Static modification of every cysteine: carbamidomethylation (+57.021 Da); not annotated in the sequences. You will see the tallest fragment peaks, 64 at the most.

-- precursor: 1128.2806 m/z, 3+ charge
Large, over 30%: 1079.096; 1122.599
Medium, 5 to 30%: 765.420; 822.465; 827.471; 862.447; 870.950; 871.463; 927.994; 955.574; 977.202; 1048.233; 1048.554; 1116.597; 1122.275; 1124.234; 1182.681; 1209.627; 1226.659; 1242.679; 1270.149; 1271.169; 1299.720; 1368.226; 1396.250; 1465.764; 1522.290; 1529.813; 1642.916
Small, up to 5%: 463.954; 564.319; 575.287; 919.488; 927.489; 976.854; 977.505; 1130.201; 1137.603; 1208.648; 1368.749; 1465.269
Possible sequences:
1) QLVNHGHILVDGSRVDIPSYQVKPGQTIGVR (0.90)
PTMs: none | Theoretical neutral mass: 3381.8270 Da | Precursor error: -2.1 ppm | Intensity explained: 68% | Bond coverage: 8 of 30 | Species: Bacillus atrophaeus
Explained peaks:
mz,ion
827.47,y8
955.57,y9
1182.68,y11
1529.81,y14
765.42,y14^2
1642.92,y15
1079.10,y20^2
1242.68,y23^2
1396.25,y26^2
1226.66,b11
870.95,b16^2
927.49,b17^2
575.29,b5-NH3
1208.65,b11-H2O
1209.63,b11-NH3
862.45,b16-NH3^2
1270.15,b23-NH3^2
1122.28,prec-H2O^3
1122.60,prec-NH3^3
927.99,b17^2 iso1

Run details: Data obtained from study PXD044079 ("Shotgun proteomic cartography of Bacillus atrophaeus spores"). The sample under study is from Bacillus atrophaeus ATCC 9372. The sample was digested using trypsin. These spectra were measured on Q Exactive HF.